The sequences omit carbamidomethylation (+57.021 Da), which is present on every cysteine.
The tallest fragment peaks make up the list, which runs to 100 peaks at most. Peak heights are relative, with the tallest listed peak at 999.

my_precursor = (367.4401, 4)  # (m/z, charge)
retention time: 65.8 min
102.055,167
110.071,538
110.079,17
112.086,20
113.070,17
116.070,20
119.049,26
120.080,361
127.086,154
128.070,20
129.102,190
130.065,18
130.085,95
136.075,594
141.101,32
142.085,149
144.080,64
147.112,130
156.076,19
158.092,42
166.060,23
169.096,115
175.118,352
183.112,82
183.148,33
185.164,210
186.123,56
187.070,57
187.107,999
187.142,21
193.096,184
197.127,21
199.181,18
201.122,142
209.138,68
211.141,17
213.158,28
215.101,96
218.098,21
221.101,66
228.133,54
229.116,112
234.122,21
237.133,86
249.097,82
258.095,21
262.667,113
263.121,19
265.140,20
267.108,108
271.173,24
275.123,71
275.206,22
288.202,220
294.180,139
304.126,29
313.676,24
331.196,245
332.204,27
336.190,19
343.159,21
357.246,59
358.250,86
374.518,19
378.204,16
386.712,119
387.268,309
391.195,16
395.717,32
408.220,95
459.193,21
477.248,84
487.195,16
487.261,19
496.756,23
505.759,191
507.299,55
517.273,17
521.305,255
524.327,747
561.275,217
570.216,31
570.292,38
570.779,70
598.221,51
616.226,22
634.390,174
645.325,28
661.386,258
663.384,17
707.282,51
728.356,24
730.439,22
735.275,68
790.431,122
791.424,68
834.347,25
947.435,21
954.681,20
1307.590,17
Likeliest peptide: IDVEGYEHHVLR
Certainty: confident, 99%
Mods: none; Chemical formula: C65H99N19O20; Bond coverage: 9 of 11; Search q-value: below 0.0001; From protein: Methyltransferase FkbM domain-containing protein (MEDL_46342, A0A8S3TIX9); Species: Mytilus edulis
Identified fragments: immonium E at 102.06; immonium H at 110.07; immonium R-NH3 at 112.09; immonium Y at 136.08; y1-NH3 at 158.09; y1 at 175.12; int(VL-CO) at 185.16; int(EG) at 187.07; int(DV-CO) at 187.11; a2 at 201.12; int(HV-CO) at 209.14; int(VL) at 213.16; int(DV) at 215.10; b2 at 229.12; int(HV) at 237.13; int(EH-H2O) at 249.10; y4++ at 262.67; int(EH) at 267.11; y2-NH3 at 271.17; int(HH) at 275.12; y2 at 288.20; y5++ at 331.20; y6-H2O++ at 386.71; y3 at 387.27; y6++ at 395.72; y7++ at 477.25; y8-H2O++ at 496.76; y8++ at 505.76; y4-NH3 at 507.30; y4 at 524.33; y9-H2O++ at 561.28; y5 at 661.39; y6 at 790.43

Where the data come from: Material from Mytilus edulis was analysed. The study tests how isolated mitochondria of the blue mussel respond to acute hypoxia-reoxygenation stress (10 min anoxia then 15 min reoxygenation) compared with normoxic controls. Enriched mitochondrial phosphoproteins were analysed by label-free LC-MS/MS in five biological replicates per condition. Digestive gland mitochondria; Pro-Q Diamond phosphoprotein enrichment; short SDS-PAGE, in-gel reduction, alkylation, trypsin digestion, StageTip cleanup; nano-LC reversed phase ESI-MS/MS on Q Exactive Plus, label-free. The sample: material: digestive gland mitochondria; extract: phosphoprotein enrichment; treatment: normoxic control. The protease used was trypsin.